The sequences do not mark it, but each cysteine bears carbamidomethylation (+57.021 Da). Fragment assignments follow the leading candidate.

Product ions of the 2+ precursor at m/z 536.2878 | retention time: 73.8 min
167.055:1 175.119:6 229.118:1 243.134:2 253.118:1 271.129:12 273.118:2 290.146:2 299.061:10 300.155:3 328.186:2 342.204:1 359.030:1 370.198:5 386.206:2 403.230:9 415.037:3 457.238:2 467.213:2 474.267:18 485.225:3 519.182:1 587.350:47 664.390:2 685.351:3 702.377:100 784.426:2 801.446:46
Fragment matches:
ion	m/z
y6	702.377
y5	587.350
y7	801.446
y4	474.267
b2	271.129
y3	403.230
y1	175.119
b3	370.198
y6-NH3	685.351
int(DLA)	300.155
b4	485.225
y3-NH3	386.206
int(IVD)	328.186
y7-NH3	784.426
y4-NH3	457.238
a2	243.134
y2-NH3	273.118
y2	290.146
b4-H2O	467.213
b2-H2O	253.118
int(DL)	229.118
a3	342.204
Best match: (fo)-EIVDLALDR
Match confidence: 0.85
Modified residues: formylation on the N-terminus
Molecular formula: C46H78N12O17
Precursor error: +0.2 ppm
Cleavages seen: 7 of 8
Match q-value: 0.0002
Residues whose order the peaks leave open: E1-I2

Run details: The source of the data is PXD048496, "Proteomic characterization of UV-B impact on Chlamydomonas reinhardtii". The material is from Chlamydomonas reinhardtii. Protein cleavage by trypsin. Acquisition was done on Q Exactive HF.